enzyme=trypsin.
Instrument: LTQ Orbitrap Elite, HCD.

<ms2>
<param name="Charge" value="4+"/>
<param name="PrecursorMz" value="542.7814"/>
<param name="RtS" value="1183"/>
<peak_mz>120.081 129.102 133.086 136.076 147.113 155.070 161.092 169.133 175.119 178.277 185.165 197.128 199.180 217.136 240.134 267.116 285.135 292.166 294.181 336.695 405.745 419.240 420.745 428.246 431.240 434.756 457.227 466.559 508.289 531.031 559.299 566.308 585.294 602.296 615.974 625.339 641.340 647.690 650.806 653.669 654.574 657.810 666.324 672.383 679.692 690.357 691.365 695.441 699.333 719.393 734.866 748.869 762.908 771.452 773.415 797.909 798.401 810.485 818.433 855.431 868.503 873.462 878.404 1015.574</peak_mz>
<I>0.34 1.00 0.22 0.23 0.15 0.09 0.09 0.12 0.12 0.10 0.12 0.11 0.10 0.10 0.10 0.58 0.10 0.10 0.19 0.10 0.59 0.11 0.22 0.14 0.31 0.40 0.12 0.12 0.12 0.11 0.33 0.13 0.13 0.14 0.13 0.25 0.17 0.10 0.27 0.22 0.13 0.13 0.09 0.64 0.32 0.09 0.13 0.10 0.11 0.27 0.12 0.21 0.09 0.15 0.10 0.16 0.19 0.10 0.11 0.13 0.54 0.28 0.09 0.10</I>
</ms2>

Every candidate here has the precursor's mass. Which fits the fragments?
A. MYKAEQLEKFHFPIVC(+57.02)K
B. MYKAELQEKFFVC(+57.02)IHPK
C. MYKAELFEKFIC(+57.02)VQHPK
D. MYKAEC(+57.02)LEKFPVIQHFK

D, peptide MYKAEC(+57.02)LEKFPVIQHFK. b and y ions with a match: 5 for A, 5 for B, 5 for C and 19 for D.

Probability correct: 99%
Peak assignments: [(120.081, "Imm-F"), (129.102, "y1-H2O"), (136.076, "Imm-Y"), (147.113, "y1"), (169.133, "int. PV-CO"), (197.128, "int. PV"), (267.116, "a2"), (285.135, "int. HF"), (292.166, "int. YK"), (294.181, "y2"), (336.695, "y5++"), (431.240, "y3"), (434.756, "y7++"), (466.559, "b11+++"), (508.289, "y8++"), (559.299, "y4"), (625.339, "y15+++"), (650.806, "b10++"), (672.383, "y5"), (679.692, "y16+++"), (699.333, "b11++"), (748.869, "b12++"), (771.452, "y6"), (773.415, "y12++"), (868.503, "y7"), (873.462, "y14++"), (1015.574, "y8")]